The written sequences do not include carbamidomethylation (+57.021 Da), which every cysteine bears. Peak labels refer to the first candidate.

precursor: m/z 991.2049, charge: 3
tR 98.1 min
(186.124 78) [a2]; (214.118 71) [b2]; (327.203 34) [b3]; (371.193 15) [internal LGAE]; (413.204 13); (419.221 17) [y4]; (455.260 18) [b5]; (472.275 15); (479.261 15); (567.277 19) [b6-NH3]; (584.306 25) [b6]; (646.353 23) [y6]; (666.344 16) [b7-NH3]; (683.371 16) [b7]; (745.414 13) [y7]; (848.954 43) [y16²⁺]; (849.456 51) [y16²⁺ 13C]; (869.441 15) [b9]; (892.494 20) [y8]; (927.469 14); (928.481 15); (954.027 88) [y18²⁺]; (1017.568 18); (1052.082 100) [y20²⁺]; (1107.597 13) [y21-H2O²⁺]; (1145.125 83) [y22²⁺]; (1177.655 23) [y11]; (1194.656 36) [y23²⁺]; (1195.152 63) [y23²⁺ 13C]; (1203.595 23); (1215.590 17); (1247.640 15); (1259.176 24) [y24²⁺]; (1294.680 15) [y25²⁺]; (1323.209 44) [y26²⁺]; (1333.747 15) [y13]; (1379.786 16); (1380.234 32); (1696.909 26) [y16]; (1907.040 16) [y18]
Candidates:
  NVLGAEVGEPVPLPEHGVSVVFVNLGNTK - confident, 99%
PTMs: none
Calculated monoisotopic mass: 2970.5815 Da
Error: +3.8 ppm
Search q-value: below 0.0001
Protein match: Methylmalonyl-CoA epimerase, mitochondrial (MCEE, Q2KIZ3)
Residues: 66-94
Species: Bos taurus

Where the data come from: Sample source (organism): Bos taurus. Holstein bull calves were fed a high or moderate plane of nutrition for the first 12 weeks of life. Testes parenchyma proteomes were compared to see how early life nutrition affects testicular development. Sample conditions: material: testes parenchyma. Digestion: trypsin. Spectra were recorded on Q Exactive using HCD fragmentation.